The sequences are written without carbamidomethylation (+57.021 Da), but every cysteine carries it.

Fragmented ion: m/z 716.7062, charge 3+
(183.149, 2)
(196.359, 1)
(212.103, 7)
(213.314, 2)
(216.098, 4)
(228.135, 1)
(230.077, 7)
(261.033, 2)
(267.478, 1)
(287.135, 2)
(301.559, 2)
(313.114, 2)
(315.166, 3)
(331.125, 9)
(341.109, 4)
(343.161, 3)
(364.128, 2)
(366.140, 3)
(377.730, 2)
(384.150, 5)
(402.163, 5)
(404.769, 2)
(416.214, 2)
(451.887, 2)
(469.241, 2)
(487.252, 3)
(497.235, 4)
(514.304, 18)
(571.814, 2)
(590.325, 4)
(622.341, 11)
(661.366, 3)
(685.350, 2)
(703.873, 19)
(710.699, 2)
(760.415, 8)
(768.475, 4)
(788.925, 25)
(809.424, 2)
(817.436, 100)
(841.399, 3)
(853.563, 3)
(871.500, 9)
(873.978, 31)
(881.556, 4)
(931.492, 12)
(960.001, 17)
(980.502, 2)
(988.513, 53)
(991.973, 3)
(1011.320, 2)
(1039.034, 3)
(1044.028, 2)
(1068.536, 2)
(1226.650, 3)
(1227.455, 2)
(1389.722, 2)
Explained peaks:
m/z 590.325: y6
m/z 661.366: y7
m/z 871.500: y9
m/z 514.304: y10(2+)
m/z 571.814: y11(2+)
m/z 622.341: y12(2+)
m/z 703.873: y13(2+)
m/z 760.415: y14(2+)
m/z 788.925: y15(2+)
m/z 817.436: y16(2+)
m/z 873.978: y17(2+)
m/z 931.492: y18(2+)
m/z 960.001: y19(2+)
m/z 988.513: y20(2+)
m/z 1039.034: y21(2+)
m/z 287.135: b4
m/z 402.163: b5
m/z 1226.650: y12-NH3
m/z 1389.722: y13-NH3
m/z 212.103: b3-H2O
m/z 384.150: b5-H2O
m/z 497.235: b6-H2O
m/z 710.699: precursor-H2O(3+)
m/z 216.098: int(TGG)
m/z 228.135: int(LGG)
m/z 230.077: int(GGD)
m/z 331.125: int(TGGD)
m/z 343.161: int(GGDL)
Peptide: ATGGDLGGLYTDRPIAGLSSAR
ID confidence: 99%
Mods: none; Mass error: -0.2 ppm; Share of listed intensity explained: 85%; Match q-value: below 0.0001; Source protein: Iron-sulfur cluster assembly factor IBA57 homolog, mitochondrial (CTHT_0070650, G0SHN3); Organism: Chaetomium thermophilum

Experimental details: The origin of the sample is Thermochaetoides thermophila. Sample conditions: material: purified mitochondrial complex I. Digestion enzyme: trypsin. These are HCD spectra acquired on Orbitrap Fusion Lumos.